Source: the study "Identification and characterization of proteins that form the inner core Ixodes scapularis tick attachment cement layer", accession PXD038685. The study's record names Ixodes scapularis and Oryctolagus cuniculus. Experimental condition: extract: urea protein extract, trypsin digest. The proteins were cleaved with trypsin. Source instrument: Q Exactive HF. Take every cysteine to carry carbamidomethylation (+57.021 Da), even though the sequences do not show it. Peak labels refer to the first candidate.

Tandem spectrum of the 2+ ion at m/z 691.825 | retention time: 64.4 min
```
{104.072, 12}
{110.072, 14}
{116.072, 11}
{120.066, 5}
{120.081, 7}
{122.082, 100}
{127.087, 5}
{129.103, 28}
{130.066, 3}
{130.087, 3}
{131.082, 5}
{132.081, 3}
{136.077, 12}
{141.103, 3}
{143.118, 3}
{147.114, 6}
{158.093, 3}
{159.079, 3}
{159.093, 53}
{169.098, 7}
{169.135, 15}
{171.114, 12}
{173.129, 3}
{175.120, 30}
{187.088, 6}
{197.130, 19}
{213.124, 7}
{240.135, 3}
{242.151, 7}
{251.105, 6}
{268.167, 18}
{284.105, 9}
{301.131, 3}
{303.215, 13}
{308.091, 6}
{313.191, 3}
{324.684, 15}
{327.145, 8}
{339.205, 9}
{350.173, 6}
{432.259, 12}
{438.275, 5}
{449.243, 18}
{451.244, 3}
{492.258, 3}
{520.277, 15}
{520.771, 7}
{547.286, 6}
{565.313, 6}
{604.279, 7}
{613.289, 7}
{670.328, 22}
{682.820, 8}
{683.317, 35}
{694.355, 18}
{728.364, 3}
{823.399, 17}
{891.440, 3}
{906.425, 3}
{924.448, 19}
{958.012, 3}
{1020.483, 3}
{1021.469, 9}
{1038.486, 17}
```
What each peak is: y1 at 175.120 | y2 at 303.215 | y3 at 432.259 | y4 at 547.286 | y5 at 694.355 | y6 at 823.399 | y7 at 924.448 | y8 at 1038.486 | b2 at 159.079 | y1-17 at 158.093 | y8-18 at 1020.483 | y8-17 at 1021.469 | y9-17^2+ at 604.279 | b3-18 at 327.145 | a2 at 131.082 | precursor-18^2+ at 682.820 | precursor-17^2+ at 683.317 | immonium F at 120.081 | immonium W at 159.093
Peptide call: GTWNTEFDEKR
Estimated confidence: 99%
Modified residues: none
Formula: C60H87N17O21
Intensity explained: 37%
Bonds covered: 9 of 10
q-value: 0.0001
Neutral mass: 1381.635 Da
Stretches of unproven order: G1-T2